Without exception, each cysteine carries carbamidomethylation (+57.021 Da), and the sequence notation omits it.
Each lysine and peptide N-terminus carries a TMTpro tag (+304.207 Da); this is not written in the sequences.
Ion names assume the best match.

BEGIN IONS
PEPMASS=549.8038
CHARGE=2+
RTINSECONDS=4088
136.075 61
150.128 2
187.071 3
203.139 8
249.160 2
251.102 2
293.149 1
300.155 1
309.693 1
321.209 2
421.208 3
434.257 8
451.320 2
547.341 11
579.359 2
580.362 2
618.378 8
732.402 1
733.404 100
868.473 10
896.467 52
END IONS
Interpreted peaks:
mz,ion
203.139,y2 +LA
434.257,b1 +E
547.341,b2 +I
618.378,b3 +A
733.404,b4 +D
896.467,b5 +Y
868.473,a5
187.071,internal-AD
300.155,internal-IAD
136.075,Imm-Y
Shortlist:
#1 EIADYLA: 0.95
Modified residues: only the fixed ones
Molecular formula: C44[13C]7H80N8[15N]2O16
Mass error: +0.1 ppm
Intensity explained: 93%
Cleavages seen: 5 of 6
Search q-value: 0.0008
Source protein: IST1 homolog (Ist1, Q9CX00)
Organism: Mus musculus
Termini: one end was not made by the enzyme
Residues the ladder does not order: L6-A7

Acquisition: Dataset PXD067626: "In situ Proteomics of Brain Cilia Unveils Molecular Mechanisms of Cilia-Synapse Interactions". Origin (species): Mus musculus. Digestion of the proteins employed trypsin. Spectra were acquired by HCD fragmentation.